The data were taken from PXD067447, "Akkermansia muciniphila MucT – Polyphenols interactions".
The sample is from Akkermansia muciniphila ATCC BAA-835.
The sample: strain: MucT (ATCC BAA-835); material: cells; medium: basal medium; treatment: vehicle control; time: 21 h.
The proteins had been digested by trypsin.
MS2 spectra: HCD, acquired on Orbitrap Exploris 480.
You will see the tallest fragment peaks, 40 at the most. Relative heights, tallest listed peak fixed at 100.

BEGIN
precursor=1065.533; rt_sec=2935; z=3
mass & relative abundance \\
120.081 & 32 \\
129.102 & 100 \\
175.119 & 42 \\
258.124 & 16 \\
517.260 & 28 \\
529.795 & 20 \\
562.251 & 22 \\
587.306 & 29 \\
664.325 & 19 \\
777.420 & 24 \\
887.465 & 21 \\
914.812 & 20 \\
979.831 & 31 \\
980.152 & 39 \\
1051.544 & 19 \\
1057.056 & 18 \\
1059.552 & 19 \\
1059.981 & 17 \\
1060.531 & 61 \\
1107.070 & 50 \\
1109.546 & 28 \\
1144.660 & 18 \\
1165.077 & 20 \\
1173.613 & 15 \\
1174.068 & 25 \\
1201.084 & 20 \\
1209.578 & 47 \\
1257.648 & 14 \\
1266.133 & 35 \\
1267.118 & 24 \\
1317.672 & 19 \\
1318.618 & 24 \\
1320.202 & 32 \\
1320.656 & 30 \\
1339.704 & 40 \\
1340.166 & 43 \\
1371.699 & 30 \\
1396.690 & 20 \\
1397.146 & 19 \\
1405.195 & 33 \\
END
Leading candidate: AWKMFLAEVSEEGLALMDDQTAREAARR
P(correct): 90%
Not ruled out: n/a
PTMs: none
Calculated monoisotopic mass: 3193.5649 Da
Explained intensity: 46%
Cleavages seen: 12 of 27
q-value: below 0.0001
Order taken from the database: A1-W2, V9-E12, G13-D18, Q20-A25, A26-R27
Assignments: y(22)++ (1209.578); y(1) (175.119); y(23)++ (1266.133); y(25)++ (1405.195); imm F (120.081); y(10)++ (587.306); b(4) (517.260); y(20)++ (1109.546); y(21)++ (1174.068); b(6) (777.420); y(16)++ (887.465); y(21)-H2O++ (1165.077); y(9)++ (529.795); y(22)-NH3++ (1201.084); y(25)-NH3++ (1396.690); b(9)-NH3 (1059.552); b(25)++ (1397.146); b(5) (664.325); b(19)-H2O++ (1059.981); b(2) (258.124); y(10) (1173.613)